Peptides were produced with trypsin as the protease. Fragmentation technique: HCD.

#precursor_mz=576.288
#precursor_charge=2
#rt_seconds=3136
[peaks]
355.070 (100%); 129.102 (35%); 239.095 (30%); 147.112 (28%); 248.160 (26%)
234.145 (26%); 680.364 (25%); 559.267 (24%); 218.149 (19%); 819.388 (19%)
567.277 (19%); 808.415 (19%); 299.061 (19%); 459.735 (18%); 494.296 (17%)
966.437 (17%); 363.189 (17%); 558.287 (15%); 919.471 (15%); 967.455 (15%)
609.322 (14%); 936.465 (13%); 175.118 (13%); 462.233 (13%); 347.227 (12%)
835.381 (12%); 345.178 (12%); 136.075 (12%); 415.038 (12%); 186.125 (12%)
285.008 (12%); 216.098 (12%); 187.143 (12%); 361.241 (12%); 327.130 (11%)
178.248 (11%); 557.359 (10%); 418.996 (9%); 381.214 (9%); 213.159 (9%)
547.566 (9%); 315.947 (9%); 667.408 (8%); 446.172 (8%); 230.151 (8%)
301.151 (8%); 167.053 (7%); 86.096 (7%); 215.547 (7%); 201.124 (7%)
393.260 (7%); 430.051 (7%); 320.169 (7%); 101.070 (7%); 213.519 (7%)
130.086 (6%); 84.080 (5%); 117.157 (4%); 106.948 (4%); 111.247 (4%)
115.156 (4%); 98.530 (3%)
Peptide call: TNQQADLYAK (prob. 99%)
PTMs: none
Theoretical neutral mass: 1150.5619 Da
Explained intensity: 31%
Bond coverage: 8 of 9
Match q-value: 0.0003
Residues whose order the peaks leave open: T1-N2
Fragment matches:
129.102  y1-H2O
147.112  y1
680.364  y6
218.149  y2
567.277  precursor-H2O 2+
808.415  y7
459.735  y8-H2O 2+
494.296  y4
609.322  y5
136.075  immonium Y
216.098  b2
327.130  b3-NH3
381.214  y3
86.096  immonium L/I
201.124  y2-NH3
101.070  immonium Q
130.086  y1-NH3
84.080  immonium K-NH3